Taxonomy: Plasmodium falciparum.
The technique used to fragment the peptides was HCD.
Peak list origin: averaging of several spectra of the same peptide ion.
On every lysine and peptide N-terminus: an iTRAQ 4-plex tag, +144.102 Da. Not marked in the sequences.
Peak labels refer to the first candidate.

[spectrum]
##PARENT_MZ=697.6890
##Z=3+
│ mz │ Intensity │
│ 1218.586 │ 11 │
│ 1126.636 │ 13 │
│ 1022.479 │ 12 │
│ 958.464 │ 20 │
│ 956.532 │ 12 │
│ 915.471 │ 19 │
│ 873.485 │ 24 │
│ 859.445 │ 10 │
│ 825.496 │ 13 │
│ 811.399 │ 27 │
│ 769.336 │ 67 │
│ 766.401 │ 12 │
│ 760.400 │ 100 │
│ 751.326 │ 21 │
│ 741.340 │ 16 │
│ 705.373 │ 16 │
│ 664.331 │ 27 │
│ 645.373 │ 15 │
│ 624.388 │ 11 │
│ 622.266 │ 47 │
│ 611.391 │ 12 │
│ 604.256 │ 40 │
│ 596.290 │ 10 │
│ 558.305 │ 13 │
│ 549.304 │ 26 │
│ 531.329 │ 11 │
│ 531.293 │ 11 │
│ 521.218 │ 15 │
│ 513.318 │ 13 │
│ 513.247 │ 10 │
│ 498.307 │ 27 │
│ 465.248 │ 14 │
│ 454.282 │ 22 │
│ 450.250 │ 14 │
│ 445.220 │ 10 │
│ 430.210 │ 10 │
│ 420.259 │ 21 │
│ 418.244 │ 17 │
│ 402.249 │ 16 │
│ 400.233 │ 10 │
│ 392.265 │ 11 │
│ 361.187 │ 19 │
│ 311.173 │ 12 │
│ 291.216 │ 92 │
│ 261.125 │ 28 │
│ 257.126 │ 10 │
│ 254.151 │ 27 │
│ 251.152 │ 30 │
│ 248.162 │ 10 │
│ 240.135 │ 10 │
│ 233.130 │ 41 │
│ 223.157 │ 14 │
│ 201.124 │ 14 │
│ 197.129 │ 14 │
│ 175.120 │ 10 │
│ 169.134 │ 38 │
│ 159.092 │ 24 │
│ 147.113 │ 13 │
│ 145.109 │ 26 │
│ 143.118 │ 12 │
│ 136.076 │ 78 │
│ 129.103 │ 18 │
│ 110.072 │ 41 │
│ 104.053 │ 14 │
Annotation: y1 +K at 291.216 | y2 +E at 420.259 | y3 +E at 549.304 | y4 +D at 664.331 | y5 +F at 811.399 | y6 +F at 958.464 | y8 +PY at 1218.586 | b3 +VSS at 418.244 | b4 +L at 531.329 | b5 +N at 645.373 | b6 +D at 760.400 | b7 +L at 873.485 | y2-H2O at 402.249 | y3-H2O at 531.293 | b3-H2O at 400.233 | b4-H2O at 513.318 | Y immonium at 136.076 | tag ion at 145.109
Peptide: VSSLNDLPYFFDEEK
Reliability: firm
Other contenders: none
Elemental formula: C91[13C]6H143N19[15N]2O30; Share of listed intensity explained: 38%; Bond coverage: 11 of 14